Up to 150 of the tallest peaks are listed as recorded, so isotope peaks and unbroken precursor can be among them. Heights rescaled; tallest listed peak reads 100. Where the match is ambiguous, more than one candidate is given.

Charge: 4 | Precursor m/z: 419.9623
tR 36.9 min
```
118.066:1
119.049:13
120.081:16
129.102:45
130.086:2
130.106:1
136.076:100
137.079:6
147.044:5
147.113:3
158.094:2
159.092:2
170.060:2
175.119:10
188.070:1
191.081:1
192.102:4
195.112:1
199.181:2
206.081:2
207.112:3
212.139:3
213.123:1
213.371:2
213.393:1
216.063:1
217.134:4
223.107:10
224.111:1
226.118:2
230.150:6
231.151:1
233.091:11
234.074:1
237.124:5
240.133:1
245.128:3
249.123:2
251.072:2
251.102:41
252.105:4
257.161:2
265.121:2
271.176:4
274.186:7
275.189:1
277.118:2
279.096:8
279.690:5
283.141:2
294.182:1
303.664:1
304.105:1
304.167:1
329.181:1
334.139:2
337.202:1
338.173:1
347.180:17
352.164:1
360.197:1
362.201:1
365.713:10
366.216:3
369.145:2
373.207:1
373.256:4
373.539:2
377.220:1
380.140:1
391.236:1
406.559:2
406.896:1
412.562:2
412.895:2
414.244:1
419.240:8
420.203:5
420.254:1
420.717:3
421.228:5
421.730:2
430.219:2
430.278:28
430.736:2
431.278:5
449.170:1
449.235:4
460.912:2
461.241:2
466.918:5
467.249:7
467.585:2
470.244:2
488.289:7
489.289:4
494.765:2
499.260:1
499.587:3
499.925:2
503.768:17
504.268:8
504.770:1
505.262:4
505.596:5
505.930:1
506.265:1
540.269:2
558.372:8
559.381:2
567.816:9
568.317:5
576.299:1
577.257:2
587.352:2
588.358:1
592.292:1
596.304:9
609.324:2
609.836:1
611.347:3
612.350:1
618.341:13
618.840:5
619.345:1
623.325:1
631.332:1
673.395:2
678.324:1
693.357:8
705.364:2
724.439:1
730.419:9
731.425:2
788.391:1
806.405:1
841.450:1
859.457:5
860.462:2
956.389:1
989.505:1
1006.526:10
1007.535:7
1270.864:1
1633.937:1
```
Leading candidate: YDYTKFEGDKGVVR
Estimated confidence: confident, 99%
PTMs: none; Chemical formula: C76H113N19O24; Matched intensity: 60%; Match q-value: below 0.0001; Residues whose order the peaks leave open: none
What each peak is: {"136.076": "imm(Y)", "251.102": "a2", "430.278": "y4", "503.768": "y9++", "120.081": "imm(F)", "618.341": "y11++", "175.119": "y1", "1006.526": "y9", "365.713": "y7++", "567.816": "y10++", "730.419": "y7", "279.096": "b2", "504.268": "y9++ 13C", "558.372": "y5", "274.186": "y2", "1007.535": "y9 13C", "467.249": "y12+++ 13C", "137.079": "imm(Y) 13C", "230.150": "internal-TK", "618.840": "y11++ 13C", "466.918": "y12+++", "568.317": "y10++ 13C", "431.278": "y4 13C", "859.457": "y8", "505.596": "y13+++ 13C", "279.690": "y5++", "505.262": "y13+++", "252.105": "a2 13C", "373.256": "y3", "271.176": "y5-NH3++", "212.139": "internal-TK-H2O", "366.216": "y7++ 13C", "731.425": "y7 13C", "257.161": "y2-NH3", "249.123": "internal-FE-CO", "673.395": "y6", "277.118": "internal-FE", "334.139": "internal-FEG", "412.895": "y11+++ 13C", "412.562": "y11+++", "860.462": "y8 13C", "467.585": "y12+++ 13C2", "494.765": "y9-H2O++", "158.094": "y1-NH3", "506.265": "y13+++ 13C3", "619.345": "y11++ 13C2", "504.770": "y9++ 13C2", "609.836": "y11-NH3++", "841.450": "y8-H2O", "231.151": "internal-TK 13C", "275.189": "y2 13C", "989.505": "y9-NH3", "377.220": "internal-TKF", "337.202": "y6++", "505.930": "y13+++ 13C2"}

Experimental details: Organism(s): Maribacter sp. MAR_2009_72. The digest was prepared with trypsin. Spectra from Q Exactive HF, fragmentation method HCD.